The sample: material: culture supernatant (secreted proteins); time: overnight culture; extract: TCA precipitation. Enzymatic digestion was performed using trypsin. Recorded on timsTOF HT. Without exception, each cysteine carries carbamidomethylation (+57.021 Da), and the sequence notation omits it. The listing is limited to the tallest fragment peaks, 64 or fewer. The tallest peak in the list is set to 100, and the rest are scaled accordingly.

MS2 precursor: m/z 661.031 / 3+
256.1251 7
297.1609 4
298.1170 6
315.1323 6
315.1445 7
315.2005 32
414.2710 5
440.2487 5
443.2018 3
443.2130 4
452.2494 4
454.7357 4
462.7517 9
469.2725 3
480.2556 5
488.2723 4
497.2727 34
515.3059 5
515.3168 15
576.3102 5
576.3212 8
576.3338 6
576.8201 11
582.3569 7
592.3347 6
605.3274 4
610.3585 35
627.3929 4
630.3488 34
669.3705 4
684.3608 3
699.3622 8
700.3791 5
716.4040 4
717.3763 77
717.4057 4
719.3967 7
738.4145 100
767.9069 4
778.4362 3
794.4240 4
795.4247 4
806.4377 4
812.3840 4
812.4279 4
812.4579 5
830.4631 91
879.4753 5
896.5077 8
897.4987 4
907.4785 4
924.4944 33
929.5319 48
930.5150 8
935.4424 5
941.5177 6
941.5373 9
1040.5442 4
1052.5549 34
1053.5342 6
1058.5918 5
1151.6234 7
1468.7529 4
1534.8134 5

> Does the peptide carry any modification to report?
Yes. Modification list: deamidation on N13.

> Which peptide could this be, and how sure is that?
SPAQILQWQVLSN[+0.9840]TVPAK - very strong, 98%

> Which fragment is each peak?
- QW internal, 315.1445
- y3, 315.2005
- y4, 414.2710
- QWQ internal, 443.2018
- b5, 497.2727
- y5, 515.3168
- b6, 610.3585
- y6, 630.3488
- y7-H2O, 699.3622
- y7, 717.3763
- b7, 738.4145
- y8-H2O, 812.4579
- y8, 830.4631
- b8, 924.4944
- y9, 929.5319
- b9, 1052.5549
- b10, 1151.6234

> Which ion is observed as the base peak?
Assignment for m/z 738.4145: b7, i.e. the first 7 residues (SPAQILQ), charge 1+.